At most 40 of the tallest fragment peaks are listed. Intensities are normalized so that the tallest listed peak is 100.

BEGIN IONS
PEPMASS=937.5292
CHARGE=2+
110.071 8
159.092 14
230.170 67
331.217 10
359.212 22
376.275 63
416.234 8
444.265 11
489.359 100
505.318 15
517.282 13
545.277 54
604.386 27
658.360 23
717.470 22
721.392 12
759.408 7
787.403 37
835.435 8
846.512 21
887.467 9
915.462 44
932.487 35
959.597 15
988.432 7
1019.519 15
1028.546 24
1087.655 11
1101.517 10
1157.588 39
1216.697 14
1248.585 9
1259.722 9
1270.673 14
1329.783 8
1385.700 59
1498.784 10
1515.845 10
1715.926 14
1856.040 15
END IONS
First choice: (tmt)-EGEIEQLEIDIK(tmt)
How sure: 99%
PTMs: a TMT 6/10/11-plex tag on the N-terminus and a TMT 6/10/11-plex tag on K12; Molecular formula: C77[13C]8H142N16[15N]2O28; Calculated mass: 1873.0450 Da; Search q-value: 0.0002; Measured neutral mass: 1873.044 Da; Residues the ladder does not order: none
Annotation:
230.170 whole tag
331.217 a1
359.212 b1
376.275 y1
416.234 b2
489.359 y2
517.282 a3
545.277 b3
604.386 y3
658.360 b4
717.470 y4
759.408 a5
787.403 b5
846.512 y5
887.467 a6
915.462 b6
959.597 y6
1028.546 b7
1087.655 y7
1157.588 b8
1216.697 y8
1270.673 b9
1329.783 y9
1385.700 b10
1498.784 b11
1515.845 y11

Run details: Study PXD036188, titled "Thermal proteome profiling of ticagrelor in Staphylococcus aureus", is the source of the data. Organism: Staphylococcus aureus. The digestion used trypsin. Note that the instrument was Q Exactive.